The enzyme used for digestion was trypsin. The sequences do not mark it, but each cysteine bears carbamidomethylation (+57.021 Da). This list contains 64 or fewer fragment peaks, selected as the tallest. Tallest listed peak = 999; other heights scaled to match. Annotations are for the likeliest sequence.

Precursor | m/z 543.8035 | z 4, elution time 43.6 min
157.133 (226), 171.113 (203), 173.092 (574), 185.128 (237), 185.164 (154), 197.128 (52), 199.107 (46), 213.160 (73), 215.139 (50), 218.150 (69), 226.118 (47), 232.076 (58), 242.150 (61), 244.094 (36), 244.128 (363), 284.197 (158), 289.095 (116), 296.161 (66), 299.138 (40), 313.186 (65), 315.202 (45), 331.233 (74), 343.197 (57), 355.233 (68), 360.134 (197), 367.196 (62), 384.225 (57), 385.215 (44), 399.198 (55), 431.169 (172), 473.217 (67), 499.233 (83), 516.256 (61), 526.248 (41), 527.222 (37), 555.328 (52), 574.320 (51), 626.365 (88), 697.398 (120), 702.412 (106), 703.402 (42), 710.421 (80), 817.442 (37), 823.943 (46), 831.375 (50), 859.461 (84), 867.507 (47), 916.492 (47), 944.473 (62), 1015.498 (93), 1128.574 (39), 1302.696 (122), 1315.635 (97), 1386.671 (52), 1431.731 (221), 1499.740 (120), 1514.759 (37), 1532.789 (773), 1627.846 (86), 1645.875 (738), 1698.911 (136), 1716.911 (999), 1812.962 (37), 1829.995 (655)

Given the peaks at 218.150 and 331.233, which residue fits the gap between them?
The two peaks differ by 113.083; this matches leucine or isoleucine (L/I), residue mass 113.084.

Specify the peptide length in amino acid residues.
Residue count: 20.

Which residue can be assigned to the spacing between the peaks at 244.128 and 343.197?
The residue mass of valine (V) is 99.068, which matches the gap of 99.069.

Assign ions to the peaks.
internal-LA-CO (157.13), internal-AV (171.11), b2+ (173.09), internal-LA (185.13), internal-VL-CO (185.16), internal-LT-H2O (197.13), internal-VL (213.16), internal-LT (215.14), y2+ (218.15), b3-H2O+ (226.12), internal-AAV (242.15), internal-NE (244.09), b3+ (244.13), internal-AVL (284.20), a4+ (315.20), y3+ (331.23), b4+ (343.20), internal-AAVL (355.23), y5+ (574.32), y6+ (702.41), y7+ (817.44), y11+ (1302.70), y12+ (1431.73), y13+ (1532.79), y14+ (1645.88), y15-H2O+ (1698.91), y15+ (1716.91), y16-NH3+ (1812.96), y16+ (1830.00)

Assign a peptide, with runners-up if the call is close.
TAAVLALTEVRTEDKNELAK (99%)

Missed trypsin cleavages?
2 left uncut: after R11 and K15.